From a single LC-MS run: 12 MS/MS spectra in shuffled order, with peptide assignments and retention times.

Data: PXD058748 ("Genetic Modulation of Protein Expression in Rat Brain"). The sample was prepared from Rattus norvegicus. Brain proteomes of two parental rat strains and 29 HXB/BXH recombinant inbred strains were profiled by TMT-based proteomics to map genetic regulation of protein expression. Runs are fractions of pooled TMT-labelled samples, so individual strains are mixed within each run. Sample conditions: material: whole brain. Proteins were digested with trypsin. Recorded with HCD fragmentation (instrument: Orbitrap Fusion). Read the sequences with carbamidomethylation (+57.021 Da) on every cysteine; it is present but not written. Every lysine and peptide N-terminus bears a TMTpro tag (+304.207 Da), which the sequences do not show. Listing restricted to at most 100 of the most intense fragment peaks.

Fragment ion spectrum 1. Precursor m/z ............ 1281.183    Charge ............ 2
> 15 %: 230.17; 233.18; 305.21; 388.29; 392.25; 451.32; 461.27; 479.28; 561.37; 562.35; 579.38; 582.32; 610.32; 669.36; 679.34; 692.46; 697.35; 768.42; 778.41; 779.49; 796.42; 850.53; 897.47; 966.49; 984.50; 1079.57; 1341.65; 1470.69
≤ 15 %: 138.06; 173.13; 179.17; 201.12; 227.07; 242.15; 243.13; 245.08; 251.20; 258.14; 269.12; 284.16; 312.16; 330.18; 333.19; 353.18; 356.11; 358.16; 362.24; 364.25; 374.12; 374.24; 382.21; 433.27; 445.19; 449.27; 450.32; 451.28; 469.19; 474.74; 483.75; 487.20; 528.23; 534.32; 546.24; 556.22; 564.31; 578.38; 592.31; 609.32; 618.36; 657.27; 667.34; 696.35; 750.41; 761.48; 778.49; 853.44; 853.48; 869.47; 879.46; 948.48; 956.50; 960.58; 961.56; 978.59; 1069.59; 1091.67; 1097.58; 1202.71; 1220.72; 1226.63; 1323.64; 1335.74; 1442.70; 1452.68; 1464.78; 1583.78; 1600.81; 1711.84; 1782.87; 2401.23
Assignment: SSMSVTSLEDELQASIQK (confidence 0.99)
Peak annotations: {"451.32": "y(1)", "579.38": "y(2)", "692.46": "y(3)", "779.49": "y(4)", "850.53": "y(5)", "978.59": "y(6)", "1091.67": "y(7)", "1220.72": "y(8)", "1335.74": "y(9)", "1464.78": "y(10)", "392.25": "b(1)", "479.28": "b(2)", "610.32": "b(3)", "697.35": "b(4)", "796.42": "b(5)", "897.47": "b(6)", "984.50": "b(7)", "1097.58": "b(8)", "1226.63": "b(9)", "1341.65": "b(10)", "1470.69": "b(11)", "1583.78": "b(12)", "1711.84": "b(13)", "1782.87": "b(14)", "561.37": "y(2)-H2O", "562.35": "y(2)-NH3", "761.48": "y(4)-H2O", "960.58": "y(6)-H2O", "961.56": "y(6)-NH3", "1202.71": "y(8)-H2O", "461.27": "b(2)-H2O", "592.31": "b(3)-H2O", "679.34": "b(4)-H2O", "778.41": "b(5)-H2O", "879.46": "b(6)-H2O", "966.49": "b(7)-H2O", "1079.57": "b(8)-H2O", "1323.64": "b(10)-H2O", "1452.68": "b(11)-H2O", "364.25": "a(1)", "451.28": "a(2)", "582.32": "a(3)", "669.36": "a(4)", "768.42": "a(5)", "869.47": "a(6)", "956.50": "a(7)", "1069.59": "a(8)", "1442.70": "a(11)", "173.13": "internal VT-CO", "201.12": "internal VT", "227.07": "internal ED-H2O", "242.15": "internal LQ", "243.13": "internal LE", "245.08": "internal ED", "356.11": "internal EDE-H2O", "358.16": "internal LED", "374.12": "internal EDE", "445.19": "internal SLED", "487.20": "internal LEDE", "305.21": "tag ion"}
RT (min): 82.7

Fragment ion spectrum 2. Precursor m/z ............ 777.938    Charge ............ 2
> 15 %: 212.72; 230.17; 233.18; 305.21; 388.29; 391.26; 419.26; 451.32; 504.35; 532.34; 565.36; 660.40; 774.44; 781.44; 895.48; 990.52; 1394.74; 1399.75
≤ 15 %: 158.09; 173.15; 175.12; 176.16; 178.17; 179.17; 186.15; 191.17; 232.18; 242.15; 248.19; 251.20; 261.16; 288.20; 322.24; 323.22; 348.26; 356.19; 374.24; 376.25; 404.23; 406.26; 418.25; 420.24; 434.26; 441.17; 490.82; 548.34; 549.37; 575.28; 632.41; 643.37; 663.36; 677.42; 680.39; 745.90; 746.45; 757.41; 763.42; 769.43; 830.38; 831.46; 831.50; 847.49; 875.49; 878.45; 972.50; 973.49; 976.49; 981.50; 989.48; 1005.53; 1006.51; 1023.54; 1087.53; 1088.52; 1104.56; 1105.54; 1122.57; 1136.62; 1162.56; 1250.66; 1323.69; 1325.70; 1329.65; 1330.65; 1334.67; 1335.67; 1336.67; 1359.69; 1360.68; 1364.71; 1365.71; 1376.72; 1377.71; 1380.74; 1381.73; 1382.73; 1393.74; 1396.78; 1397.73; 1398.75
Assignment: NLQNTDNK (confidence 0.99)
Peak annotations: {"451.32": "y(1)", "565.36": "y(2)", "680.39": "y(3)", "781.44": "y(4)", "895.48": "y(5)", "1023.54": "y(6)", "1136.62": "y(7)", "419.26": "b(1)", "532.34": "b(2)", "660.40": "b(3)", "774.44": "b(4)", "875.49": "b(5)", "990.52": "b(6)", "1104.56": "b(7)", "548.34": "y(2)-NH3", "663.36": "y(3)-NH3", "763.42": "y(4)-H2O", "878.45": "y(5)-NH3", "1005.53": "y(6)-H2O", "1006.51": "y(6)-NH3", "643.37": "b(3)-NH3", "757.41": "b(4)-NH3", "972.50": "b(6)-H2O", "973.49": "b(6)-NH3", "1087.53": "b(7)-NH3", "391.26": "a(1)", "504.35": "a(2)", "632.41": "a(3)", "746.45": "a(4)", "847.49": "a(5)", "769.43": "precursor-NH3^2", "242.15": "internal LQ", "356.19": "internal LQN", "305.21": "tag ion"}
RT (min): 15.0

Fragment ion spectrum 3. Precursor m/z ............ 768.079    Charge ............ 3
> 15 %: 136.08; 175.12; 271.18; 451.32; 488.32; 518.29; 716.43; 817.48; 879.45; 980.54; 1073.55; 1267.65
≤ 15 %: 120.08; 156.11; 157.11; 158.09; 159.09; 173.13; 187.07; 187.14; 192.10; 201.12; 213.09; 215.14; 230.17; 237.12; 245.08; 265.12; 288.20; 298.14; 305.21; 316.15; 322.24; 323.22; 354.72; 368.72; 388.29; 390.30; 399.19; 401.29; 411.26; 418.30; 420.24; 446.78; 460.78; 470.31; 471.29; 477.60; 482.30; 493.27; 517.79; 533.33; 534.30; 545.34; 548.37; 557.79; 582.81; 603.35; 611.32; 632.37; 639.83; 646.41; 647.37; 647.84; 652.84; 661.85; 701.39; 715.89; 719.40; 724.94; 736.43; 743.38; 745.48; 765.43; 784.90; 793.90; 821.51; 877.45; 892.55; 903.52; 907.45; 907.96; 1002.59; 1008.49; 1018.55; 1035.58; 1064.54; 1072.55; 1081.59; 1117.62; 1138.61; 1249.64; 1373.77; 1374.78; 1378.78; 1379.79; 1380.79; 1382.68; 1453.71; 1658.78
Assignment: RTSSIADEGTYTLDSILR (confidence 0.99)
Peak annotations: {"175.12": "y(1)", "288.20": "y(2)", "401.29": "y(3)", "488.32": "y(4)", "603.35": "y(5)", "716.43": "y(6)", "817.48": "y(7)", "980.54": "y(8)", "1081.59": "y(9)", "1138.61": "y(10)", "1267.65": "y(11)", "1382.68": "y(12)", "1453.71": "y(13)", "736.43": "b(4)", "368.72": "b(4)^2", "460.78": "b(6)^2", "1035.58": "b(7)", "518.29": "b(7)^2", "582.81": "b(8)^2", "611.32": "b(9)^2", "661.85": "b(10)^2", "743.38": "b(11)^2", "793.90": "b(12)^2", "907.96": "b(14)^2", "157.11": "y(1)-H2O", "158.09": "y(1)-NH3", "271.18": "y(2)-NH3", "470.31": "y(4)-H2O", "471.29": "y(4)-NH3", "1249.64": "y(11)-H2O", "545.34": "b(2)-NH3", "632.37": "b(3)-NH3", "719.40": "b(4)-NH3", "903.52": "b(6)-NH3", "1018.55": "b(7)-NH3", "652.84": "b(10)-H2O^2", "784.90": "b(12)-H2O^2", "173.13": "internal SI-CO", "187.07": "internal AD", "187.14": "internal TL-CO", "201.12": "internal SI", "215.14": "internal TL", "237.12": "internal TY-CO", "245.08": "internal DE", "265.12": "internal TY", "298.14": "internal LDS-H2O", "316.15": "internal LDS", "136.08": "Y immonium", "305.21": "tag ion"}
RT (min): 69.2

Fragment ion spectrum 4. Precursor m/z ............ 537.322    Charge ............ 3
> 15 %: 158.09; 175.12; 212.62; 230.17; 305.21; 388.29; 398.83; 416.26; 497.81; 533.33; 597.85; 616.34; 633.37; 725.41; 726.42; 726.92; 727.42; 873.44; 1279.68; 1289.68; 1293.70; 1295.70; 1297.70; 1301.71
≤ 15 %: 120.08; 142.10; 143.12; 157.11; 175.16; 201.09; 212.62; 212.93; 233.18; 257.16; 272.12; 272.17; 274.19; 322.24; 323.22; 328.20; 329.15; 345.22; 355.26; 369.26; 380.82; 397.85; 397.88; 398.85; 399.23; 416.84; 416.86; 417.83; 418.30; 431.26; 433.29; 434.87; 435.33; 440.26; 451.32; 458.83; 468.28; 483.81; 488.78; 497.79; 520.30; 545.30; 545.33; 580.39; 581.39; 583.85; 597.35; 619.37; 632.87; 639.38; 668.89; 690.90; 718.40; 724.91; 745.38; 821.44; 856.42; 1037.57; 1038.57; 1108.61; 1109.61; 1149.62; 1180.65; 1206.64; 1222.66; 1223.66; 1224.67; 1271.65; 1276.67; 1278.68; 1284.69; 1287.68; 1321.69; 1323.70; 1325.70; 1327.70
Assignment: KQEAEAAVR (confidence 0.99)
Peak annotations: {"175.12": "y(1)", "274.19": "y(2)", "345.22": "y(3)", "416.26": "y(4)", "545.30": "y(5)", "616.34": "y(6)", "745.38": "y(7)", "873.44": "y(8)", "369.26": "b(1)^2", "433.29": "b(2)^2", "497.81": "b(3)^2", "533.33": "b(4)^2", "597.85": "b(5)^2", "633.37": "b(6)^2", "668.89": "b(7)^2", "157.11": "y(1)-H2O", "158.09": "y(1)-NH3", "257.16": "y(2)-NH3", "328.20": "y(3)-NH3", "399.23": "y(4)-NH3", "856.42": "y(8)-NH3", "272.12": "internal AEA", "329.15": "internal QEA", "305.21": "tag ion"}
RT (min): 14.4

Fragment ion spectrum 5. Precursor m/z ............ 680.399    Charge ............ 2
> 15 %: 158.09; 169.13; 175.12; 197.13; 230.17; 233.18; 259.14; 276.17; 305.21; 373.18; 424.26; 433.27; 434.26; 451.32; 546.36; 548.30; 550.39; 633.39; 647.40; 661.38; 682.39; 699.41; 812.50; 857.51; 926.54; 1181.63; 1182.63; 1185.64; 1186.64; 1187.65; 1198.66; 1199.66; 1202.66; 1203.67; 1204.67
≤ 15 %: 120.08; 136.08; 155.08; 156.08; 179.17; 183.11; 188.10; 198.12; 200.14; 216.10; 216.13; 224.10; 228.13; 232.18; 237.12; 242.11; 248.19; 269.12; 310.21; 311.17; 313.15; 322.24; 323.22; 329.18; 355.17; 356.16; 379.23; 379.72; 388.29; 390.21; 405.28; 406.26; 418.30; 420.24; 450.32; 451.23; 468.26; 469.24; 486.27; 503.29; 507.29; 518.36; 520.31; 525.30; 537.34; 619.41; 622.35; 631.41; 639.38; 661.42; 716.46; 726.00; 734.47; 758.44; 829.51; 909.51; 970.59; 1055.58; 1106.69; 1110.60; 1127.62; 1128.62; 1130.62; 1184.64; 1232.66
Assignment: ENLPVLNTR (confidence 0.99)
Peak annotations: {"175.12": "y(1)", "276.17": "y(2)", "390.21": "y(3)", "503.29": "y(4)", "699.41": "y(6)", "812.50": "y(7)", "926.54": "y(8)", "434.26": "b(1)", "548.30": "b(2)", "661.38": "b(3)", "758.44": "b(4)", "857.51": "b(5)", "970.59": "b(6)", "158.09": "y(1)-NH3", "259.14": "y(2)-NH3", "373.18": "y(3)-NH3", "486.27": "y(4)-NH3", "682.39": "y(6)-NH3", "909.51": "y(8)-NH3", "406.26": "a(1)", "520.31": "a(2)", "633.39": "a(3)", "829.51": "a(5)", "310.21": "internal LPV", "311.17": "internal LNT-H2O", "329.18": "internal LNT", "424.26": "internal NLPV", "525.30": "internal PVLNT", "305.21": "tag ion"}
RT (min): 42.9

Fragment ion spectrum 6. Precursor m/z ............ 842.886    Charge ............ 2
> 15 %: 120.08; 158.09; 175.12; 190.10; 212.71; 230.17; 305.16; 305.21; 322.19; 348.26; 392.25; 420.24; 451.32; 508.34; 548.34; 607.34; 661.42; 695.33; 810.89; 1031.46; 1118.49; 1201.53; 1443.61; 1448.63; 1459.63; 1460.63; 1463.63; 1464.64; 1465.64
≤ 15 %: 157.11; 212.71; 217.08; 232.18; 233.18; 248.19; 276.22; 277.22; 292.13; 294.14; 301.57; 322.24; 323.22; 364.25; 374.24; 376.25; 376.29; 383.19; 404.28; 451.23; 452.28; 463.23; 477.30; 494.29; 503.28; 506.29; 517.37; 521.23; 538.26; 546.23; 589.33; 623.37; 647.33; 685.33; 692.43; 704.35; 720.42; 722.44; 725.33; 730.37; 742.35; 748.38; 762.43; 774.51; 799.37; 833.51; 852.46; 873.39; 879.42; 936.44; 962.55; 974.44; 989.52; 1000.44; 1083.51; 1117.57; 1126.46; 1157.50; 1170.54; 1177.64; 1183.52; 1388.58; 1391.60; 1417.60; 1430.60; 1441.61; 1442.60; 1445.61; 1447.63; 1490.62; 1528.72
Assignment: DM[+15.9949]SGTMGFSEFR (confidence 0.99)
Peak annotations: {"175.12": "y(1)", "322.19": "y(2)", "451.23": "y(3)", "538.26": "y(4)", "685.33": "y(5)", "742.35": "y(6)", "873.39": "y(7)", "974.44": "y(8)", "1031.46": "y(9)", "1118.49": "y(10)", "420.24": "b(1)", "1000.44": "b(7)", "157.11": "y(1)-H2O", "158.09": "y(1)-NH3", "305.16": "y(2)-NH3", "521.23": "y(4)-NH3", "725.33": "y(6)-NH3", "1201.53": "y(11)-CH4SO", "503.28": "b(2)-CH4SO", "647.33": "b(4)-CH4SO", "748.38": "b(5)-CH4SO", "879.42": "b(6)-CH4SO", "936.44": "b(7)-CH4SO", "1083.51": "b(8)-CH4SO", "1170.54": "b(9)-CH4SO", "392.25": "a(1)", "810.89": "precursor-CH4SO^2", "292.13": "internal GFS", "120.08": "F immonium", "305.21": "tag ion"}
RT (min): 44.6

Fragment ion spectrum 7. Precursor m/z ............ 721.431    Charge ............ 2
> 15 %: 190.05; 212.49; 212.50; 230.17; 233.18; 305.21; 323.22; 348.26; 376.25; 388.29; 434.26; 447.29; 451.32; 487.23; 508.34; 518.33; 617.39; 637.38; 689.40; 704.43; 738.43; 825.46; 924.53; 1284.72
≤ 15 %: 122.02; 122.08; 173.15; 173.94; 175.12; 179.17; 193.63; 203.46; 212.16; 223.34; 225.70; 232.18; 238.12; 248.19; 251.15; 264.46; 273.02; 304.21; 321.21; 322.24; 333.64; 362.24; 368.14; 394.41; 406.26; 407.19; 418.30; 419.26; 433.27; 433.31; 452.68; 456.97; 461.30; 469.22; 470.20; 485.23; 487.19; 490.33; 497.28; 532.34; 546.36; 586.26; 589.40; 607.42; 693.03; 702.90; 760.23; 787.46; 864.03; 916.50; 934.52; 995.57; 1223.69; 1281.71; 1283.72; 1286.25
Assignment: AAAVSTEGK (confidence 0.99)
Peak annotations: {"451.32": "y(1)", "508.34": "y(2)", "637.38": "y(3)", "738.43": "y(4)", "825.46": "y(5)", "924.53": "y(6)", "995.57": "y(7)", "376.25": "b(1)", "447.29": "b(2)", "518.33": "b(3)", "617.39": "b(4)", "704.43": "b(5)", "934.52": "b(7)", "433.31": "y(1)-H2O", "787.46": "b(6)-H2O", "916.50": "b(7)-H2O", "348.26": "a(1)", "490.33": "a(3)", "589.40": "a(4)", "305.21": "tag ion"}
RT (min): 18.8

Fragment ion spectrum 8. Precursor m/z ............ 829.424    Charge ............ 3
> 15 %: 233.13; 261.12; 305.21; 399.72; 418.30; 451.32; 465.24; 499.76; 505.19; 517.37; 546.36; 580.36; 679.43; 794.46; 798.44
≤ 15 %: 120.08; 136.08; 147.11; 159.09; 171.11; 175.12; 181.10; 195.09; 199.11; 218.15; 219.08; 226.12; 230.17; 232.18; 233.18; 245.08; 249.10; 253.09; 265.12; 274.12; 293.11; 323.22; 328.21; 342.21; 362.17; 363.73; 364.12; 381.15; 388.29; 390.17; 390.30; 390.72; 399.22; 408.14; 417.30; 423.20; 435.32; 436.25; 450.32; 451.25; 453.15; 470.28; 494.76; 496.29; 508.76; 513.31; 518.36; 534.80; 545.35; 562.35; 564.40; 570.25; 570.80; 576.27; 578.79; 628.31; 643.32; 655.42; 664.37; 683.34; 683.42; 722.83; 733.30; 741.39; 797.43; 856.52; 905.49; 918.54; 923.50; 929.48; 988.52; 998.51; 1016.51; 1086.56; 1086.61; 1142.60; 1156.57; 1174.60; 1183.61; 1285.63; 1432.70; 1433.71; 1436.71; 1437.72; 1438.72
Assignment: LQHDMSWTPYEDVEK (confidence 0.99)
Peak annotations: {"451.32": "y(1)", "580.36": "y(2)", "679.43": "y(3)", "794.46": "y(4)", "923.50": "y(5)", "1086.56": "y(6)", "1183.61": "y(7)", "418.30": "b(1)", "546.36": "b(2)", "683.42": "b(3)", "342.21": "b(3)^2", "798.44": "b(4)", "399.72": "b(4)^2", "929.48": "b(5)", "465.24": "b(5)^2", "1016.51": "b(6)", "508.76": "b(6)^2", "562.35": "y(2)-H2O", "905.49": "y(5)-H2O", "390.72": "b(4)-H2O^2", "998.51": "b(6)-H2O", "499.76": "b(6)-H2O^2", "1285.63": "b(8)-H2O", "643.32": "b(8)-H2O^2", "390.30": "a(1)", "518.36": "a(2)", "655.42": "a(3)", "988.52": "a(6)", "171.11": "internal TP-CO", "181.10": "internal TP-H2O", "199.11": "internal TP", "219.08": "internal MS", "233.13": "internal PY-CO", "245.08": "internal ED", "253.09": "internal HD", "261.12": "internal PY", "265.12": "internal YE-CO", "274.12": "internal SW", "293.11": "internal YE", "362.17": "internal TPY", "381.15": "internal QHD", "390.17": "internal PYE", "408.14": "internal YED", "505.19": "internal PYED", "733.30": "internal PYEDVE", "136.08": "Y immonium", "159.09": "W immonium", "305.21": "tag ion"}
RT (min): 57.5

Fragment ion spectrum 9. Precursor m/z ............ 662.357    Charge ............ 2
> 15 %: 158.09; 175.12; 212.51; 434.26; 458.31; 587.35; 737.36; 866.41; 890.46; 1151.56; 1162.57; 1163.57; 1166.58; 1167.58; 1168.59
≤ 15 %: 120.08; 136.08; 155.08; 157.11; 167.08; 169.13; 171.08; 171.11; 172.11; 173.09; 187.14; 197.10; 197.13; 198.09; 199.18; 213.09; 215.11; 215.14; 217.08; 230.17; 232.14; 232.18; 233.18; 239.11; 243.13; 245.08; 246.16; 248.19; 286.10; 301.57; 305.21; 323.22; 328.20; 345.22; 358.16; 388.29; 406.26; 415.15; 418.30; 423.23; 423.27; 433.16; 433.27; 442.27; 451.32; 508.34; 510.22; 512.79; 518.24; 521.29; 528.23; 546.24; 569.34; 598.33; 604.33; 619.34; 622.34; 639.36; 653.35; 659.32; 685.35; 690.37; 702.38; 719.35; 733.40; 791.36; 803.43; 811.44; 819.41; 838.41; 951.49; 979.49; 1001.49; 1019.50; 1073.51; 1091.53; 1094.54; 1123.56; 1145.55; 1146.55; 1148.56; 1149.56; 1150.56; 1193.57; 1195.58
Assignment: ESTDEILGR (confidence 0.99)
Peak annotations: {"175.12": "y(1)", "232.14": "y(2)", "345.22": "y(3)", "458.31": "y(4)", "587.35": "y(5)", "702.38": "y(6)", "803.43": "y(7)", "890.46": "y(8)", "434.26": "b(1)", "521.29": "b(2)", "622.34": "b(3)", "737.36": "b(4)", "866.41": "b(5)", "979.49": "b(6)", "157.11": "y(1)-H2O", "158.09": "y(1)-NH3", "215.11": "y(2)-NH3", "328.20": "y(3)-NH3", "569.34": "y(5)-H2O", "685.35": "y(6)-NH3", "604.33": "b(3)-H2O", "719.35": "b(4)-H2O", "406.26": "a(1)", "838.41": "a(5)", "951.49": "a(6)", "653.35": "precursor-H2O^2", "171.11": "internal LG", "215.14": "internal EI-CO", "217.08": "internal TD", "243.13": "internal EI", "245.08": "internal DE", "358.16": "internal DEI", "433.16": "internal STDE", "305.21": "tag ion"}
RT (min): 28.6

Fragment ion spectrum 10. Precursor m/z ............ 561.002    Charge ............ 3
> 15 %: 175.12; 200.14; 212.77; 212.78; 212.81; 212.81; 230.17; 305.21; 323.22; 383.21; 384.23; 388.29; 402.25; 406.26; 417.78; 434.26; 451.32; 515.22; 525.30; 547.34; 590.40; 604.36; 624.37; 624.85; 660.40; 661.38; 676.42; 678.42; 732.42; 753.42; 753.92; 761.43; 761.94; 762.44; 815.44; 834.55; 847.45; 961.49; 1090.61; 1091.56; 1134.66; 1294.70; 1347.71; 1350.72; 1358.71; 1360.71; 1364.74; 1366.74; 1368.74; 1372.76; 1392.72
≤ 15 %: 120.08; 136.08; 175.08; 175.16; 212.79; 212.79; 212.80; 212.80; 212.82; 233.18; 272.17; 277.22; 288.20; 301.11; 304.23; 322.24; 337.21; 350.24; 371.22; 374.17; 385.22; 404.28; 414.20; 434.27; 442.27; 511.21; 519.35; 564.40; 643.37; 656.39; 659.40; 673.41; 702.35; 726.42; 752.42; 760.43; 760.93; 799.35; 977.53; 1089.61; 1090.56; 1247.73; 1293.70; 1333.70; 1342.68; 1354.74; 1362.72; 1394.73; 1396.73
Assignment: ELGGADNIRK (confidence 0.99)
Peak annotations: {"451.32": "y(1)", "834.55": "y(4)", "417.78": "y(4)^2", "1134.66": "y(8)", "1247.73": "y(9)", "624.37": "y(9)^2", "434.26": "b(1)", "547.34": "b(2)", "604.36": "b(3)", "661.38": "b(4)", "732.42": "b(5)", "847.45": "b(6)", "961.49": "b(7)", "590.40": "y(2)-NH3", "643.37": "b(4)-H2O", "406.26": "a(1)", "519.35": "a(2)", "301.11": "internal ADN", "384.23": "internal NIR", "414.20": "internal ADNI", "305.21": "tag ion"}
RT (min): 26.6

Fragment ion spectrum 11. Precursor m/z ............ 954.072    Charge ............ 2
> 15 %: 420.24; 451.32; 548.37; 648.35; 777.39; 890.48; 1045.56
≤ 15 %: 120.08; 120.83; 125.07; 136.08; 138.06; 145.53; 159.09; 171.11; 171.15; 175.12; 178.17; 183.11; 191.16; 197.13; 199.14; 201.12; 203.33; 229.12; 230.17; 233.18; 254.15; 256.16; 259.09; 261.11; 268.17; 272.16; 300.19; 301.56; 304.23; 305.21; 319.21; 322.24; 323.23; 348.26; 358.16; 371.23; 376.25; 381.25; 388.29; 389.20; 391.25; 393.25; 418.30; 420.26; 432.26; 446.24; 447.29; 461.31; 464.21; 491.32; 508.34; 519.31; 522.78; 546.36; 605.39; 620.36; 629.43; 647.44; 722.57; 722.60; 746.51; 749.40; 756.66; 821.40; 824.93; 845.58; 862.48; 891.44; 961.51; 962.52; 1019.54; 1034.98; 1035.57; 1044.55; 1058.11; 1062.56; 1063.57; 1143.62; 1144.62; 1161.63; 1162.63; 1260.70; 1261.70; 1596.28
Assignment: DVEEIATVVVPK (confidence 0.99)
Peak annotations: {"451.32": "y(1)", "548.37": "y(2)", "647.44": "y(3)", "746.51": "y(4)", "845.58": "y(5)", "420.24": "b(1)", "519.31": "b(2)", "648.35": "b(3)", "777.39": "b(4)", "890.48": "b(5)", "961.51": "b(6)", "1062.56": "b(7)", "1161.63": "b(8)", "1260.70": "b(9)", "629.43": "y(3)-H2O", "1044.55": "b(7)-H2O", "1143.62": "b(8)-H2O", "491.32": "a(2)", "620.36": "a(3)", "749.40": "a(4)", "862.48": "a(5)", "171.15": "internal VV-CO", "183.11": "internal TV-H2O", "197.13": "internal VP", "199.14": "internal VV", "201.12": "internal TV", "229.12": "internal VE", "254.15": "internal ATV-H2O", "259.09": "internal EE", "272.16": "internal ATV", "300.19": "internal TVV", "358.16": "internal VEE", "371.23": "internal ATVV", "305.21": "tag ion", "962.52": "b(6) M+1", "1144.62": "b(8)-H2O M+1"}
RT (min): 73.8

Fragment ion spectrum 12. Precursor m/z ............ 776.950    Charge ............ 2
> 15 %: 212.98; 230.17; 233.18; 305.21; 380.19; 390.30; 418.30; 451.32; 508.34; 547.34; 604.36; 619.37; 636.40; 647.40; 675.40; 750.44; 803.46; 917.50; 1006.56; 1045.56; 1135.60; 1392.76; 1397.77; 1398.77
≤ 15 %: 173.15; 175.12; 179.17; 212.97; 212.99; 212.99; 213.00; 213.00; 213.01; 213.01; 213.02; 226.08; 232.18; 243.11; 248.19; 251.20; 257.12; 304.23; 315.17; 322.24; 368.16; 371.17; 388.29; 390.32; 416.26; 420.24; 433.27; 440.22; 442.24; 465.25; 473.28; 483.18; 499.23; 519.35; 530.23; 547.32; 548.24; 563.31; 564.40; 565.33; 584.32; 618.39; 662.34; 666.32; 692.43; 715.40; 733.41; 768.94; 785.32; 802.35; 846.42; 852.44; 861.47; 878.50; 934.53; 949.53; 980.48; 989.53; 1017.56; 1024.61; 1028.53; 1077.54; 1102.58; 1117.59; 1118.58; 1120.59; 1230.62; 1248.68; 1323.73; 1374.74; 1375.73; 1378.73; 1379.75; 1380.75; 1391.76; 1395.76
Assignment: IEGAQNQGK (confidence 0.99)
Peak annotations: {"451.32": "y(1)", "508.34": "y(2)", "636.40": "y(3)", "750.44": "y(4)", "878.50": "y(5)", "949.53": "y(6)", "1006.56": "y(7)", "1135.60": "y(8)", "418.30": "b(1)", "547.34": "b(2)", "604.36": "b(3)", "675.40": "b(4)", "803.46": "b(5)", "917.50": "b(6)", "1045.56": "b(7)", "1102.58": "b(8)", "618.39": "y(3)-H2O", "619.37": "y(3)-NH3", "733.41": "y(4)-NH3", "861.47": "y(5)-NH3", "989.53": "y(7)-NH3", "1117.59": "y(8)-H2O", "1118.58": "y(8)-NH3", "1028.53": "b(7)-NH3", "390.30": "a(1)", "519.35": "a(2)", "647.40": "a(4)", "1017.56": "a(7)", "243.11": "internal QN", "257.12": "internal GAQ", "371.17": "internal QNQ", "305.21": "tag ion"}
RT (min): 17.1